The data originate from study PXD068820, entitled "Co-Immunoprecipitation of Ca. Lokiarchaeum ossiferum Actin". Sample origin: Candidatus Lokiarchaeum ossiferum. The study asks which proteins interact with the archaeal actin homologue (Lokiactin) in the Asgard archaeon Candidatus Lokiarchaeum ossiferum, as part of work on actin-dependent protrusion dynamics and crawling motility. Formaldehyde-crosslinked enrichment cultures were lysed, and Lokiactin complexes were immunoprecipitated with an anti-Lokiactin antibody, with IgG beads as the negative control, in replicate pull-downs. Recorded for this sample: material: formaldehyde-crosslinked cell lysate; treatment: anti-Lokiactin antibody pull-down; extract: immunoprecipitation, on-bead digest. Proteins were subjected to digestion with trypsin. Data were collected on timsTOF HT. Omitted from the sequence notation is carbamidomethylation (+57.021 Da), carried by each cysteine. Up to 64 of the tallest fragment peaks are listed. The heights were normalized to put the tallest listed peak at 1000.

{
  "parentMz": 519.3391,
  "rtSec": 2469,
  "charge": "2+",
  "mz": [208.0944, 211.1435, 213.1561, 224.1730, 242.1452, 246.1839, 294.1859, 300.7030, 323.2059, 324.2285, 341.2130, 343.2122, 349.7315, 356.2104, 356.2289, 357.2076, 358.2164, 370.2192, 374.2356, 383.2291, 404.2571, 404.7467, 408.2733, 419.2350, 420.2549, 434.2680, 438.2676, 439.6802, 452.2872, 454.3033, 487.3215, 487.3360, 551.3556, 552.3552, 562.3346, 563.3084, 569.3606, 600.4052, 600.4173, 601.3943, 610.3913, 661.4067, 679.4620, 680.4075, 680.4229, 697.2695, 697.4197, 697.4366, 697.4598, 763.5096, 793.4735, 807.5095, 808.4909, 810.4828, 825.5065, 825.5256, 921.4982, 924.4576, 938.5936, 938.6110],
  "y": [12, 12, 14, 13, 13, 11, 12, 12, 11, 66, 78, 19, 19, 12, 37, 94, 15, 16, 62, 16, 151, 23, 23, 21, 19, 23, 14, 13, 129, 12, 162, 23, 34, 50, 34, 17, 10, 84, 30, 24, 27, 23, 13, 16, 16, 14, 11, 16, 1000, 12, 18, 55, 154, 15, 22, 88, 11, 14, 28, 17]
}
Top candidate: VLQPIIQVK, probability 99%
Modifications: none; Monoisotopic mass: 1036.6645 Da; Error: -0.8 ppm; Intensity explained: 71%; Cleavages seen: 7 of 8; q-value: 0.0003; Species: Candidatus Lokiarchaeum; Precursor neutral mass: 1036.664 Da
Interpreted peaks:
- 211.1435: int. PI
- 213.1561: b2
- 246.1839: y2
- 300.7030: y5^2
- 323.2059: b3-H2O
- 324.2285: int. PII
- 341.2130: b3
- 356.2289: y3-H2O
- 357.2076: y3-NH3
- 374.2356: y3
- 404.7467: y7-NH3^2
- 420.2549: b4-H2O
- 438.2676: b4
- 452.2872: int. LQPI
- 454.3033: int. IIQV
- 487.3215: y4
- 551.3556: b5
- 600.4052: y5
- 680.4229: y6-NH3
- 697.4598: y6
- 808.4909: y7-NH3
- 825.5256: y7
- 938.6110: y8